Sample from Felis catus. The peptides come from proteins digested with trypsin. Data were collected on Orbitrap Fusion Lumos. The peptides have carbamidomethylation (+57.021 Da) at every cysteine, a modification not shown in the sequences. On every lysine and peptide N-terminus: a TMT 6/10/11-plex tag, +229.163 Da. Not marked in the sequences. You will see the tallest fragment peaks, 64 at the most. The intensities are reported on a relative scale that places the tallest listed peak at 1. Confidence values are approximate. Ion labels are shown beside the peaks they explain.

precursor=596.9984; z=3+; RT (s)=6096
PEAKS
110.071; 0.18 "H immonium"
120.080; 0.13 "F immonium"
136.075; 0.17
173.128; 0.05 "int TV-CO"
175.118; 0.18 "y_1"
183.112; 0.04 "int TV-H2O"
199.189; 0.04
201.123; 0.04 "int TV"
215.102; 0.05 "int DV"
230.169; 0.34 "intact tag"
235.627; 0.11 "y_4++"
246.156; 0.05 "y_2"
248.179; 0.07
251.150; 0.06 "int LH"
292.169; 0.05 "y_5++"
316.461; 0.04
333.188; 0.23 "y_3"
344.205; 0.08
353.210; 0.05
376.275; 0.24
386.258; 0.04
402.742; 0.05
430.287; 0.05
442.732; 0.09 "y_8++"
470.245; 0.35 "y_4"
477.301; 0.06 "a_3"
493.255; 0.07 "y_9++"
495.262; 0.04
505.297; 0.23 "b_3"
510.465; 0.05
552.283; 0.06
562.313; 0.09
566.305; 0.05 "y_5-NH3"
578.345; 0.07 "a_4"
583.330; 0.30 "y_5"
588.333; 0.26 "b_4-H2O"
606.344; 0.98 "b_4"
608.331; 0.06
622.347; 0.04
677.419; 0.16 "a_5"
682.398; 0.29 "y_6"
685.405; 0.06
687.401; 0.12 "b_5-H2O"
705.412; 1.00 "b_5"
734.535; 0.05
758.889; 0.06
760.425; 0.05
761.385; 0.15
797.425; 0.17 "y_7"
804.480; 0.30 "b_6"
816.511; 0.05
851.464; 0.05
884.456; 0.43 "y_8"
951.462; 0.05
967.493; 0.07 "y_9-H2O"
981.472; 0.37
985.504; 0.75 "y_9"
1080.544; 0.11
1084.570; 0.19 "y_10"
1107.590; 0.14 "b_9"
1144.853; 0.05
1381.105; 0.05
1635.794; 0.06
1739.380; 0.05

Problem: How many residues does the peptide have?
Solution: It contains 15 residues.

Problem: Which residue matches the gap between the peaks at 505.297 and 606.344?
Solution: The distance between the peaks is 101.047, which fits the residue mass of threonine (T), 101.048.

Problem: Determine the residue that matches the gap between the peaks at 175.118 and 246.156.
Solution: Gap: 71.038 | Match: alanine (A) | Residue mass: 71.037

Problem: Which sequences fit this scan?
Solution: AGFTVVTSDVLHSAR (high)

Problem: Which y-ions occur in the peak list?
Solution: y1, y2, y3, y4, y5, y6, y7, y8, y9 and y10.

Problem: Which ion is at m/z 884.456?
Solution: Ion: y_8. m/z: 884.456. Corresponds to the last 8 residues (SDVLHSAR), charge 1+.